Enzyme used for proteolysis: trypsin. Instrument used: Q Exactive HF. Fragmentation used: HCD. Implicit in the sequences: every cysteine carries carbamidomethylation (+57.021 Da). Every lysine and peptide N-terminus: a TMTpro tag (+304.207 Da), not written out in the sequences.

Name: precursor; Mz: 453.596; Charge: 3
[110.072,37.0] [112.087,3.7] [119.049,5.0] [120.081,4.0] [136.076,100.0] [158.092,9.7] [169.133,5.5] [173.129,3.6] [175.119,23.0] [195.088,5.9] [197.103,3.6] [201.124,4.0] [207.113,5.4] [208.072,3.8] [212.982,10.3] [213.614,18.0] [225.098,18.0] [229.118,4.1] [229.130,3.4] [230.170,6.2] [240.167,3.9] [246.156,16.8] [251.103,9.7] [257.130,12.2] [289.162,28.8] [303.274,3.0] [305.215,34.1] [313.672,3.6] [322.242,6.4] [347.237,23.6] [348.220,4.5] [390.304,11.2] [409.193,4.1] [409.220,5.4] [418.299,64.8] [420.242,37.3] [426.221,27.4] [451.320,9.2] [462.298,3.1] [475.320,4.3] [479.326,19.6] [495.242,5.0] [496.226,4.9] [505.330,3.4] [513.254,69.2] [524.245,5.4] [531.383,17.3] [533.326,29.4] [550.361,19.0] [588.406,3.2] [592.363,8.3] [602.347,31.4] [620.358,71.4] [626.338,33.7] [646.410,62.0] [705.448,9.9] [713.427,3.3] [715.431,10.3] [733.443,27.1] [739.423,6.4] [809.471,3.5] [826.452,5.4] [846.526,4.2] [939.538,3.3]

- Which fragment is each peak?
  b3 620.358
y5 513.254
b1 420.242
Imm-H 110.072
intact tag 305.215
y6 626.338
b3-H2O 602.347
b2 533.326
y3 289.162
y4 426.221
b4 733.443
y1 175.119
internal SH 225.098
y4++ 213.614
y5++ 257.130
b4-H2O 715.431
a4 705.448
y1-NH3 158.092
a3 592.363
y7 739.423
internal HG 195.088
y8 826.452
y5-H2O 495.242
y5-NH3 496.226
b5 846.526
y4-NH3 409.193
internal LS 201.124
Imm-R-NH3 112.087
internal LS-CO 173.129
internal SH-CO 197.103
y6++ 313.672
a2 505.330
y9 939.538

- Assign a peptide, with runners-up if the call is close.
  DLSLLSHGGR [99%]

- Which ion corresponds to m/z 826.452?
  m/z 826.452 = y8; the last 8 residues (SLLSHGGR), charge 1+.

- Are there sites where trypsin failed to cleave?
  The peptide contains none.

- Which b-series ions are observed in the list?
  b1, b2, b3, b4 and b5.